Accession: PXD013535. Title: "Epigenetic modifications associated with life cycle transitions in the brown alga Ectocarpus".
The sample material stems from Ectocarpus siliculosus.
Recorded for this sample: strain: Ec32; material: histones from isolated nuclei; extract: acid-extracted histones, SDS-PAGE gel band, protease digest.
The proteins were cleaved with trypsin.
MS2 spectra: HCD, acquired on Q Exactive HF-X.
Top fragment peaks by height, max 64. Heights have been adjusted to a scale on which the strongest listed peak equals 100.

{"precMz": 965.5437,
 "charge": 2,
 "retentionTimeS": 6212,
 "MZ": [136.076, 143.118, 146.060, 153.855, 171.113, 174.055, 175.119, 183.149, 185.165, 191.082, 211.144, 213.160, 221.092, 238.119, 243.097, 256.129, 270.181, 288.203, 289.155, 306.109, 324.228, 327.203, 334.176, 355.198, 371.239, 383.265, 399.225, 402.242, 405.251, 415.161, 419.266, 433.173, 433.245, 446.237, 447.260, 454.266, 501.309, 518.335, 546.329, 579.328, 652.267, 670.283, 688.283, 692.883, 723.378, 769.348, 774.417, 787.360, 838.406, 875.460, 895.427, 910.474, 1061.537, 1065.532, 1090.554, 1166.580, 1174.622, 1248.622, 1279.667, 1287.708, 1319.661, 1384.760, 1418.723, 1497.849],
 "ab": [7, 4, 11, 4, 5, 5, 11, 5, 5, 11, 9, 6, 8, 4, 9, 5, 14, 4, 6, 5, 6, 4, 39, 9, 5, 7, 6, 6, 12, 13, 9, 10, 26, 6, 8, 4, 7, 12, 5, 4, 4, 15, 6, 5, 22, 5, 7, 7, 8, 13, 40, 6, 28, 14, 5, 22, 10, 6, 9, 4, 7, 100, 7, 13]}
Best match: YGIVLPLIWTSLQSPSR
Estimated probability: 99%
Calculated mass: 1929.0724 Da | Precursor mass error: +0.2 ppm | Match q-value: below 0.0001 | Protein: ENTH domain-containing protein (Esi_0080_0032, D7G799) | Species: Ectocarpus siliculosus
Fragment annotation:
  175.119 y1
  446.237 y4
  774.417 y7
  875.460 y8
  1061.537 y9
  1174.622 y10
  1287.708 y11
  1384.760 y12
  692.883 y12^2+
  1497.849 y13
  221.092 b2
  334.176 b3
  433.245 b4
  546.329 b5
  405.251 a4
  518.335 a5
  143.118 internal-GI-CO
  171.113 internal-GI
  183.149 internal-LP-CO
  185.165 internal-IV-CO
  211.144 internal-LP
  213.160 internal-IV
  270.181 internal-GIV
  324.228 internal-LPL
  383.265 internal-GIVL
  136.076 Imm-Y